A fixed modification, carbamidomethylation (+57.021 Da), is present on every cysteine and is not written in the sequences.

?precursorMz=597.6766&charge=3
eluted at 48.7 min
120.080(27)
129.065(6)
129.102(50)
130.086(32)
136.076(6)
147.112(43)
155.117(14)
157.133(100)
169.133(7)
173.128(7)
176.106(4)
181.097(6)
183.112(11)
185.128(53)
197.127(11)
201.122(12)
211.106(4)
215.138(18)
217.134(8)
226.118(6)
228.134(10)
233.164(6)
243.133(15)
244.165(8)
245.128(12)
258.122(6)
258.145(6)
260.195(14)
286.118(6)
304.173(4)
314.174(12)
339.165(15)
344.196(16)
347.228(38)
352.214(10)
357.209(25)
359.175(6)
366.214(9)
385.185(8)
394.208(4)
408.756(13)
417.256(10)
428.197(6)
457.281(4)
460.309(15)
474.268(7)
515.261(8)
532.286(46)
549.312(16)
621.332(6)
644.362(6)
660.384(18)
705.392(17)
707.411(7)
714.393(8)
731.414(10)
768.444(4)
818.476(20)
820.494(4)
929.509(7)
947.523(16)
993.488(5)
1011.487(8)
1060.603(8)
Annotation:
ion	m/z
y1+ +K	147.112
y2+ +L	260.195
y3+ +S	347.228
y4+ +L	460.309
y6+ +NM	705.392
y7+ +L	818.476
y8+ +E	947.523
y8++	474.268
y9+ +L	1060.603
b2+ +RF	304.173
b3+ +L	417.256
b4+ +D	532.286
b5+ +K	660.384
b6+ +A	731.414
b6++	366.214
y1-H2O+	129.102
y1-NH3+	130.086
y6-H2O++	344.196
y8-H2O+	929.509
b4-NH3+	515.261
b6-NH3+	714.393
b6-H2O++	357.209
int. AL-CO	157.133
int. LS-CO	173.128
int. LS-H2O	183.112
int. AL	185.128
int. LS	201.122
int. LE-CO	215.138
int. LN	228.134
int. LE	243.133
int. LNM	359.175
imm(F)	120.080
Possible identities:
#1 RFLDKALELNMLSLK [firm]
Monoisotopic mass: 1790.0124 Da; Matched intensity: 74%; Backbone bonds with an ion: 12 of 14; Taxon: Homo sapiens; Neutral mass: 1790.008 Da; Order not fixed by the main ion series: R1-F2, N10-M11

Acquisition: Sampled organism(s): Homo sapiens. Digested with trypsin. Fragmentation mode: HCD.